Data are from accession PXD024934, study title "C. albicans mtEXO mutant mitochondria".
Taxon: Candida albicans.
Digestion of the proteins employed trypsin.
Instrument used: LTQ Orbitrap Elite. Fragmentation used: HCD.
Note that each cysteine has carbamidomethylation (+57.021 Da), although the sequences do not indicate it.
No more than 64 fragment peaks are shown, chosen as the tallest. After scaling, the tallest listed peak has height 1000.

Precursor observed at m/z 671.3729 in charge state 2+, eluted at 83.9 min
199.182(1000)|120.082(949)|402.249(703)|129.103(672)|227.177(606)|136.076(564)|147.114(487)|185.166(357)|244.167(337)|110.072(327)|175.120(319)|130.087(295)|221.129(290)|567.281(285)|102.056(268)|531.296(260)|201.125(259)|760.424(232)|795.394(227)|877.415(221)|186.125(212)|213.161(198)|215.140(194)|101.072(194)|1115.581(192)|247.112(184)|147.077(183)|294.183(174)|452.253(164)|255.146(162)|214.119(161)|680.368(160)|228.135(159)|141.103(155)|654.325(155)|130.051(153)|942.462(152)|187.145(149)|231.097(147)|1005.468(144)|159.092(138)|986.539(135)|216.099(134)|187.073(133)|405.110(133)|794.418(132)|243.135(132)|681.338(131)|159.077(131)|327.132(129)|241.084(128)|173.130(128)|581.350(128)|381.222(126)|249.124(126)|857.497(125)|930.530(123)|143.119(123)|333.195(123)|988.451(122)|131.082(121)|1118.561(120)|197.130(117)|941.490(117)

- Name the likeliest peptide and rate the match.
  ILEEYLSLHPK
Certainty: 90%

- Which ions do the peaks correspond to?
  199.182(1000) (a2+)|120.082(949) (unknown)|402.249(703) (unknown)|129.103(672) (y1-H2O+)|227.177(606) (b2+)|136.076(564) (immonium Y)|147.114(487) (y1+)|185.166(357) (unknown)|244.167(337) (y2+)|110.072(327) (immonium H)|175.120(319) (unknown)|130.087(295) (y1-NH3+)|221.129(290) (unknown)|567.281(285) (unknown)|102.056(268) (immonium E)|531.296(260) (unknown)|201.125(259) (unknown)|760.424(232) (unknown)|795.394(227) (unknown)|877.415(221) (unknown)|186.125(212) (unknown)|213.161(198) (unknown)|215.140(194) (unknown)|101.072(194) (unknown)|1115.581(192) (y9+)|247.112(184) (unknown)|147.077(183) (unknown)|294.183(174) (unknown)|452.253(164) (unknown)|255.146(162) (unknown)|214.119(161) (unknown)|680.368(160) (unknown)|228.135(159) (unknown)|141.103(155) (unknown)|654.325(155) (unknown)|130.051(153) (unknown)|942.462(152) (unknown)|187.145(149) (unknown)|231.097(147) (unknown)|1005.468(144) (unknown)|159.092(138) (unknown)|986.539(135) (y8+)|216.099(134) (unknown)|187.073(133) (unknown)|405.110(133) (unknown)|794.418(132) (unknown)|243.135(132) (unknown)|681.338(131) (unknown)|159.077(131) (unknown)|327.132(129) (unknown)|241.084(128) (unknown)|173.130(128) (unknown)|581.350(128) (y5+)|381.222(126) (unknown)|249.124(126) (unknown)|857.497(125) (y7+)|930.530(123) (unknown)|143.119(123) (unknown)|333.195(123) (unknown)|988.451(122) (unknown)|131.082(121) (unknown)|1118.561(120) (unknown)|197.130(117) (unknown)|941.490(117) (unknown)

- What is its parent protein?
  Synaptobrevin homolog YKT6 (YKT6, Q5AI79), residues 97 to 107.